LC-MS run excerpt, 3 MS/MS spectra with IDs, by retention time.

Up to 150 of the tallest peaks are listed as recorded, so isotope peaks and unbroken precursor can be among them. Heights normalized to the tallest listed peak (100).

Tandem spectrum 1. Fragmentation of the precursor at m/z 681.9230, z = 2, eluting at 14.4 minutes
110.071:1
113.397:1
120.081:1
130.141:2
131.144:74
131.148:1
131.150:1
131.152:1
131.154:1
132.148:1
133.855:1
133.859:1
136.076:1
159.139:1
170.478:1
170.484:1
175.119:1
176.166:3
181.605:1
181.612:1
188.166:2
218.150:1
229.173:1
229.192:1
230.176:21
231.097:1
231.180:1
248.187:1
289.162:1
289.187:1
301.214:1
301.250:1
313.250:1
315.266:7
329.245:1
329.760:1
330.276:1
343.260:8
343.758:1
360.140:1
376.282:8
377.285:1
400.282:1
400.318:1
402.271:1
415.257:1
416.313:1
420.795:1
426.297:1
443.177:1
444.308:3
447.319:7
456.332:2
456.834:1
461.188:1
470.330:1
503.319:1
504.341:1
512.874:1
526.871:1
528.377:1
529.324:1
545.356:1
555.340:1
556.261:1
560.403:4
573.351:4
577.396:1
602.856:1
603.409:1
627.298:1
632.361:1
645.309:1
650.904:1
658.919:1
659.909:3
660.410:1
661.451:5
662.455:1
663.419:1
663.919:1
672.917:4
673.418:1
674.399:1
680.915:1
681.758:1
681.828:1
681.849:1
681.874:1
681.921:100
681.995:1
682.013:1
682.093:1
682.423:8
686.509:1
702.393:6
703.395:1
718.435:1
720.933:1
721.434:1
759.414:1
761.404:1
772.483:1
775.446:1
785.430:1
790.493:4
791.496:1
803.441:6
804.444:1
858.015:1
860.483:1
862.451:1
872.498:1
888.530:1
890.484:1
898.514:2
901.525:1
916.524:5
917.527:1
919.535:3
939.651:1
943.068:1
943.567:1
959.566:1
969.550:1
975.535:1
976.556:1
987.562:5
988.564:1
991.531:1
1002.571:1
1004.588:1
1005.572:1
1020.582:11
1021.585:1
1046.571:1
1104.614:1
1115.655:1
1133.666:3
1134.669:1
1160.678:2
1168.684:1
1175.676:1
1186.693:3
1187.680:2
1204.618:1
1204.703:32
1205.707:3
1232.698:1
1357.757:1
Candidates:
- (+229.16)-ITEETLAK(+229.16) (secure)
Modified residues: a TMT 6/10/11-plex tag on the N-terminus and a TMT 6/10/11-plex tag on K8; Precursor mass error: +10.5 ppm; Taxon: Escherichia coli
Annotated peaks: 130.141 = reporter, 131.144 = reporter, 131.148 = reporter, 131.150 = reporter, 131.152 = reporter, 231.097 = int(TE), 315.266 = a1, 343.260 = b1, 376.282 = y1, 377.285 = y1 M+1, 416.313 = a2, 426.297 = b2-H2O, 444.308 = b2, 447.319 = y2, 545.356 = a3, 555.340 = b3-H2O, 560.403 = y3, 573.351 = b3, 661.451 = y4, 662.455 = y4 M+1, 672.917 = prec-H2O^2, 673.418 = prec-H2O^2 M+1, 674.399 = a4, 681.921 = prec^2, 702.393 = b4, 703.395 = b4 M+1, 772.483 = y5-H2O, 775.446 = a5, 785.430 = b5-H2O, 790.493 = y5, 791.496 = y5 M+1, 803.441 = b5, 804.444 = b5 M+1, 888.530 = a6, 898.514 = b6-H2O, 901.525 = y6-H2O, 916.524 = b6, 917.527 = b6 M+1, 919.535 = y6, 959.566 = a7, 969.550 = b7-H2O, 987.562 = b7, 988.564 = b7 M+1, 1002.571 = y7-H2O, 1020.582 = y7, 1021.585 = y7 M+1

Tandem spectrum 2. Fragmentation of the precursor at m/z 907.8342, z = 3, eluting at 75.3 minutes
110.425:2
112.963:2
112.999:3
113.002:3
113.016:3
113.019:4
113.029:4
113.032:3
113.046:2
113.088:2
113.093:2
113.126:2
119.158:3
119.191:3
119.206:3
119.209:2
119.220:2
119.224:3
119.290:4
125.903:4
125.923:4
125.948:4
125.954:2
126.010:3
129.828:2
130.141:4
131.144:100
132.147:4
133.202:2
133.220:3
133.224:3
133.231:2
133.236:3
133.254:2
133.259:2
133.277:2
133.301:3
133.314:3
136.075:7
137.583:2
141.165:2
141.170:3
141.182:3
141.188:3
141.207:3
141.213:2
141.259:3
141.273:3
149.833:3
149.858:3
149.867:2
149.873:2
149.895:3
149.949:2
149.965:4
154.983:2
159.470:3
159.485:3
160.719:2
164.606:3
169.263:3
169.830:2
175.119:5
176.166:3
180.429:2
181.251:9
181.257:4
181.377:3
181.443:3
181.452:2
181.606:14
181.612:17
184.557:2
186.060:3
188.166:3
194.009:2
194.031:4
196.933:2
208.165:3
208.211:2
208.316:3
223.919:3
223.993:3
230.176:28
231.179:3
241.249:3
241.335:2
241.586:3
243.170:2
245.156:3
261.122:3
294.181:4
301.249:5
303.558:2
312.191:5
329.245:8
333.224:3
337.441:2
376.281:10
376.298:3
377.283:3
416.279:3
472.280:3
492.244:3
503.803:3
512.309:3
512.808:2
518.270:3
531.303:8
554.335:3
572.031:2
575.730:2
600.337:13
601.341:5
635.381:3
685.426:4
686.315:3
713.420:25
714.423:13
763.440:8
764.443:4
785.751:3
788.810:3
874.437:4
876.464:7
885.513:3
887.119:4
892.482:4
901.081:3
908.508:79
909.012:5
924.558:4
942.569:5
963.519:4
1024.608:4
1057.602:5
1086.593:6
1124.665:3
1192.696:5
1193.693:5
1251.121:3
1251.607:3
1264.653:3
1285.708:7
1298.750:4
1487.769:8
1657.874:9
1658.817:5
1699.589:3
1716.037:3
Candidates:
- (+229.16)-NQQLPLTVSYVGQTAEGAQMK(+229.16) (probable)
Modified residues: a TMT 6/10/11-plex tag on the N-terminus and a TMT 6/10/11-plex tag on K21; Precursor mass error: +8.6 ppm; Taxon: Escherichia coli
Annotated peaks: 130.141 = reporter, 131.144 = reporter, 132.147 = reporter M+1, 136.075 = imm(Y), 376.281 = y1, 377.283 = y1 M+1, 472.280 = b2, 600.337 = b3, 601.341 = b3 M+1, 635.381 = y3, 685.426 = a4, 713.420 = b4, 714.423 = b4 M+1, 763.440 = y5, 764.443 = y5 M+1, 892.482 = y6, 963.519 = y7, 1024.608 = b7, 1192.696 = b9-H2O, 1193.693 = b9-NH3

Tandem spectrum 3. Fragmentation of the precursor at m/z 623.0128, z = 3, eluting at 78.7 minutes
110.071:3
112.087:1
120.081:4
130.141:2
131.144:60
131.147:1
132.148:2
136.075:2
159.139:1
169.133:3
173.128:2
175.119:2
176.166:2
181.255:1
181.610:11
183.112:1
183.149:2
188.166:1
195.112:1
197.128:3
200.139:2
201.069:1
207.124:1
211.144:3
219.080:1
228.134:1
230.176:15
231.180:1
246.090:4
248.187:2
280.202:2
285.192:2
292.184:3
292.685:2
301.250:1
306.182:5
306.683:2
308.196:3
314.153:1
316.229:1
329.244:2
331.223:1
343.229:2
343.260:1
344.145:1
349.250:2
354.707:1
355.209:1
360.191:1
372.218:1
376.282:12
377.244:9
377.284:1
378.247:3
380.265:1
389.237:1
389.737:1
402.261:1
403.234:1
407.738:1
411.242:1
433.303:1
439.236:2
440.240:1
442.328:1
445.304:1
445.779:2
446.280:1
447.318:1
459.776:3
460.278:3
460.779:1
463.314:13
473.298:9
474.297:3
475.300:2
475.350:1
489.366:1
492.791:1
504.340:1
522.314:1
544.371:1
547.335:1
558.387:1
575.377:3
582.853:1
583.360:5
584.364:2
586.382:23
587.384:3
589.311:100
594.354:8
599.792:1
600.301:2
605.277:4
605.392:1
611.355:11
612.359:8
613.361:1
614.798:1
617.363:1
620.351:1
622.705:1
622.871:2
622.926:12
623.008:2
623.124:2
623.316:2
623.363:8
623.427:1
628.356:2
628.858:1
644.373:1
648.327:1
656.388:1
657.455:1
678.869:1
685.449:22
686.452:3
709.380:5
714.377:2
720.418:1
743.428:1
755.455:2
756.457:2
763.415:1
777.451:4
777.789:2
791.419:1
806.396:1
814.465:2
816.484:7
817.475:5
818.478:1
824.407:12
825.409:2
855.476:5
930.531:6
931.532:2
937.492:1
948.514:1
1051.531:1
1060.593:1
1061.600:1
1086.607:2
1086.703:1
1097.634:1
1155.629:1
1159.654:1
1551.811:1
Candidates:
- (+229.16)-TAALVMNIDDMSK(+229.16) (secure)
Modified residues: a TMT 6/10/11-plex tag on the N-terminus and a TMT 6/10/11-plex tag on K13; Precursor mass error: +9.1 ppm; Taxon: Escherichia coli
Annotated peaks: 130.141 = reporter, 131.144 = reporter, 131.147 = reporter, 132.148 = reporter M+1, 331.223 = b1, 344.145 = int(IDD), 376.282 = y1, 377.284 = y1 M+1, 402.261 = b2, 445.304 = a3, 463.314 = y2, 473.298 = b3, 474.297 = b3 M+1, 475.300 = b3 M+2, 558.387 = a4, 586.382 = b4, 587.384 = b4 M+1, 594.354 = y3, 623.008 = prec^3, 657.455 = a5, 685.449 = b5, 686.452 = b5 M+1, 709.380 = y4, 806.396 = y5-H2O, 816.484 = b6, 824.407 = y5, 825.409 = y5 M+1, 930.531 = b7, 931.532 = b7 M+1, 937.492 = y6, 1051.531 = y7

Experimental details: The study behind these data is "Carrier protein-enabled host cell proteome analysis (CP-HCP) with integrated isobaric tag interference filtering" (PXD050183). Sample origin: Escherichia coli. Sample details: strain: DH5-alpha; material: cell lysate digest; medium: LB broth. The peptides result from digestion with trypsin. MS/MS on Orbitrap Fusion, fragmentation by HCD.